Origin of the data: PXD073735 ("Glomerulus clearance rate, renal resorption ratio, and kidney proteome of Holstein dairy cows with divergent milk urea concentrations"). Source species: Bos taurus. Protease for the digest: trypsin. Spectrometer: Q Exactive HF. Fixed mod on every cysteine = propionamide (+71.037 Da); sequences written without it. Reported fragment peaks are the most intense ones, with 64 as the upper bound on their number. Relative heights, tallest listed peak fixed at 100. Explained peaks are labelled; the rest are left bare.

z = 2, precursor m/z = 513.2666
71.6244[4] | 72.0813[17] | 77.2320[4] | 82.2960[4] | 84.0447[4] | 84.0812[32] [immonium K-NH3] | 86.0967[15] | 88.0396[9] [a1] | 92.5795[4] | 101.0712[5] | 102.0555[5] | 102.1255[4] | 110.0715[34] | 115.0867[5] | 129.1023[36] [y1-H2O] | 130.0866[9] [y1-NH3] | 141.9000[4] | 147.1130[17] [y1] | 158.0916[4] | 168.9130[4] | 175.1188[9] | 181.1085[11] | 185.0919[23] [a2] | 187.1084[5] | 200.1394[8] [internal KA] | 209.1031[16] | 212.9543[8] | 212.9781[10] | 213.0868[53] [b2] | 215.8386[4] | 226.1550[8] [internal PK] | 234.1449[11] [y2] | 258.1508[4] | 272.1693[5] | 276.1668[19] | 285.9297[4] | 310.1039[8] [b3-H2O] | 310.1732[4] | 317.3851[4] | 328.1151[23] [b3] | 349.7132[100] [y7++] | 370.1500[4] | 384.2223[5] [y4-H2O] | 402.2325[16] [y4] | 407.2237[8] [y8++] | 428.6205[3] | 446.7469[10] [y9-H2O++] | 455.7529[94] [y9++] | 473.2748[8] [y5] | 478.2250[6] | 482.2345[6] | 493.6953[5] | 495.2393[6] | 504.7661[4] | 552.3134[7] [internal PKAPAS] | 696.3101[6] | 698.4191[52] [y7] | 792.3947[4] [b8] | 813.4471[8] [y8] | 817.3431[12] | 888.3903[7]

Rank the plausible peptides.
DPDPKAPASK
How sure: confident

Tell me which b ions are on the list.
b2, b3 and b8.

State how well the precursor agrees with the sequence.
-0.3 ppm, based on a calculated m/z of 513.2667.

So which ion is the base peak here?
m/z 349.7132 is assigned as y7++, that is, the last 7 residues (PKAPASK), charge 2+.